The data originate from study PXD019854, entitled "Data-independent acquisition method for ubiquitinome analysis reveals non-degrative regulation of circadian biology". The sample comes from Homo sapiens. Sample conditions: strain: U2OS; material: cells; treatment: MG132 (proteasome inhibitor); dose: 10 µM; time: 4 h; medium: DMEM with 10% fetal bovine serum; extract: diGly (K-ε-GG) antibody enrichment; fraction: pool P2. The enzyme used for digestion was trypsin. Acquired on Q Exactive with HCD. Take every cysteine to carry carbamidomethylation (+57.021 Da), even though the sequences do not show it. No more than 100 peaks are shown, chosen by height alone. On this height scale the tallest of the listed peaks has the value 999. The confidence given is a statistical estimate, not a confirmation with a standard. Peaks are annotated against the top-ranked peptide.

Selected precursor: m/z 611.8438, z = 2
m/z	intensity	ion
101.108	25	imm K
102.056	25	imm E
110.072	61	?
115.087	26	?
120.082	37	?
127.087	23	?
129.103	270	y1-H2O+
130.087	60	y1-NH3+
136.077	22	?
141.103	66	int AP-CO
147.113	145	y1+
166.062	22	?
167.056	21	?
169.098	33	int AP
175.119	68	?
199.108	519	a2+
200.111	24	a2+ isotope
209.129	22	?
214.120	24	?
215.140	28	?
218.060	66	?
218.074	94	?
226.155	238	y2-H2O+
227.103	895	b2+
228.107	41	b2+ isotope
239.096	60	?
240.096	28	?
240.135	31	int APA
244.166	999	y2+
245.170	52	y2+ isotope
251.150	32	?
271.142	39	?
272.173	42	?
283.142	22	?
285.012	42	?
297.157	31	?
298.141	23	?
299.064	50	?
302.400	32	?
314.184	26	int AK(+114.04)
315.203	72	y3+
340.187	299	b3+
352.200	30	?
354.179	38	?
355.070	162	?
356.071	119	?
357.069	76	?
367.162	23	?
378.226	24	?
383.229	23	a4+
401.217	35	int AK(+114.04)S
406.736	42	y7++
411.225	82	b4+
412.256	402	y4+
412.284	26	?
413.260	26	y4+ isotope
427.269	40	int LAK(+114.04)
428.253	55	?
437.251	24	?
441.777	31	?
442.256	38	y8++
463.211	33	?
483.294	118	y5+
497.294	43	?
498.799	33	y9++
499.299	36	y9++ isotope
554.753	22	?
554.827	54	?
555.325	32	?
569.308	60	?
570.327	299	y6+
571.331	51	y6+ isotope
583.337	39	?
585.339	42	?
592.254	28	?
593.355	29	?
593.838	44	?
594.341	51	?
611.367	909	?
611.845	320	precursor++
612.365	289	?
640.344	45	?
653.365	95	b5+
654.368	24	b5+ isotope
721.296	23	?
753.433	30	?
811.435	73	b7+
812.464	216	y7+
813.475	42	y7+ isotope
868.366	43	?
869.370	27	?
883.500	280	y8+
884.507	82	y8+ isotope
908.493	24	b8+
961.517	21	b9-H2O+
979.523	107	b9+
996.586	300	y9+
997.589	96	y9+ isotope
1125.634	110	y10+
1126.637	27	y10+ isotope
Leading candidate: PELAK(+114.04)SAPAPK (secure, 99%)
Mods: a diglycine remnant of ubiquitin on K5
Monoisotopic mass: 1221.6717 Da
Precursor mass error: +1.1 ppm
Cleavages seen: 10 of 10
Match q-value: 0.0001
From protein: Histone H2B type 1-L (H2BC13, Q99880)
Location: 2-12
Neutral mass: 1221.673 Da
Order not shown by the fragments: none